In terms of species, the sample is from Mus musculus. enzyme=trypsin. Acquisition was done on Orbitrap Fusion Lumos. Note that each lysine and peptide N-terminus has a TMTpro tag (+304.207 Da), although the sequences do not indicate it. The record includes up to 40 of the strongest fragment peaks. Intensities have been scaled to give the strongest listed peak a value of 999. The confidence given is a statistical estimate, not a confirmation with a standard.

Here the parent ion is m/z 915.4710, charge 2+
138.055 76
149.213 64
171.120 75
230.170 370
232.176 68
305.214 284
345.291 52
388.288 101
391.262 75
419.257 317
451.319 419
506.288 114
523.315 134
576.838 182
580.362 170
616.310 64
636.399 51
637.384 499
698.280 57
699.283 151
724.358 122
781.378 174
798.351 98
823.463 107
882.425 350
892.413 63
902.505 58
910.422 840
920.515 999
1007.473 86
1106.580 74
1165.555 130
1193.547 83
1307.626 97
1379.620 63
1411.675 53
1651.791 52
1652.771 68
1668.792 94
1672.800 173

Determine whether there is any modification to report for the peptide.
Yes, modified as follows: dioxidation on W3.

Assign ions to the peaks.
451.32 = y1 +K; 580.36 = y2 +E; 637.38 = y3 +G; 823.46 = y4 +W; 920.52 = y5 +P; 1106.58 = y7 +GE; 1411.68 = y9 +SW(diox); 419.26 = b1 +N; 506.29 = b2 +S; 724.36 = b3 +W(diox); 781.38 = b4 +G; 910.42 = b5 +E; 1007.47 = b6 +P; 1193.55 = b7 +W; 1379.62 = b9 +GE; 902.51 = y5-H2O; 1307.63 = y8-NH3; 892.41 = b5-H2O; 391.26 = a1; 882.43 = a5; 1165.56 = a7; 305.21 = whole tag

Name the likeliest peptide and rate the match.
NSW(diox)GEPWGEK, 0.90

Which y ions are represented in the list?
y1, y2, y3, y4, y5, y7 and y9.